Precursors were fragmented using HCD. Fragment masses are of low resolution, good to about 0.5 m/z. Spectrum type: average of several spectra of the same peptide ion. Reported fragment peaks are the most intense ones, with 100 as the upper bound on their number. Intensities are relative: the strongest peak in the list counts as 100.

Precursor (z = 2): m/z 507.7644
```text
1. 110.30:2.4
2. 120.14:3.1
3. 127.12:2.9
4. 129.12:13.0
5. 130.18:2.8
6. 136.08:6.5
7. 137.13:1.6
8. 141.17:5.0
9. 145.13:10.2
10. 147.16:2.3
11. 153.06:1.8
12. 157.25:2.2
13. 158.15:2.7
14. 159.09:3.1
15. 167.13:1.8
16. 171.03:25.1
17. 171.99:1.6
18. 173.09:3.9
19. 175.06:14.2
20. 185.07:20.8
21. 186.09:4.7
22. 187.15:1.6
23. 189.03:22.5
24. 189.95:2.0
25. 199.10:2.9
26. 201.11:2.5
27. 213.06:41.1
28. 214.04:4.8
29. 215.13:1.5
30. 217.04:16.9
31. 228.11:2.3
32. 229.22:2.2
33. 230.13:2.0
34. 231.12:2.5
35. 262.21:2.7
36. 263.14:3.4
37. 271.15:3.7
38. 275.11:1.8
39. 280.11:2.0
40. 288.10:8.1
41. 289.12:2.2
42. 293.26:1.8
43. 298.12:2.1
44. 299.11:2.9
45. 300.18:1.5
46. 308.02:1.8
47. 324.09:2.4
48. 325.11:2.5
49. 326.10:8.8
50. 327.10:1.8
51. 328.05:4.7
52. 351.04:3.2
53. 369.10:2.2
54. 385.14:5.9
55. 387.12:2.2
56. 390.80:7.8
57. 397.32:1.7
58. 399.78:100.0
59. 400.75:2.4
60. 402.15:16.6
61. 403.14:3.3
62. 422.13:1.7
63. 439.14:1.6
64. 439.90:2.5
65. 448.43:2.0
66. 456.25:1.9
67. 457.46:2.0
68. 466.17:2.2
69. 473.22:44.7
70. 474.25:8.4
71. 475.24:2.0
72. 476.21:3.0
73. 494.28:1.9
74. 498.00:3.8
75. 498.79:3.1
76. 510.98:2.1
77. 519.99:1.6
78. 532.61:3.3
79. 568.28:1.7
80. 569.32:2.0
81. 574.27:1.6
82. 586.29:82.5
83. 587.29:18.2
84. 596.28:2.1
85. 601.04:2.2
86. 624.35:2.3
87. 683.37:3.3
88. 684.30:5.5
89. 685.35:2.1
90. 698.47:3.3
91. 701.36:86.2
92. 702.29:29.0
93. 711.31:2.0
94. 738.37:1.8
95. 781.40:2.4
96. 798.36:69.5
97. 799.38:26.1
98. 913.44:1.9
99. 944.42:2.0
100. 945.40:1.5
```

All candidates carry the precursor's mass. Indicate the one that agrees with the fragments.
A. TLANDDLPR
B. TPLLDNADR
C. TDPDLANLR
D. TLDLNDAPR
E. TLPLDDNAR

Answer: C
Ion types: b and y; matched: 8 for A, 5 for B, 13 for C, 7 for D and 6 for E.

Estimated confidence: very high
Explained peaks: y(7)²⁺ = 399.78 | y(6) = 701.36 | y(5) = 586.29 | y(7) = 798.36 | y(4) = 473.22 | y(6)+i = 702.29 | y(7)+i = 799.38 | a(2) = 189.03 | y(5)+i = 587.29 | b(2) = 217.04 | y(3) = 402.15 | y(1) = 175.06 | y(4)+i = 474.25 | y(2) = 288.10 | y(3)-NH3 = 385.14 | y(6)-NH3 = 684.30 | y(2)-NH3 = 271.15 | y(3)+i = 403.14 | y(6)-H2O = 683.37 | b(2)-H2O = 199.10 | y(7)-NH3 = 781.40 | y(6)-NH3+i = 685.35 | y(5)-NH3 = 569.32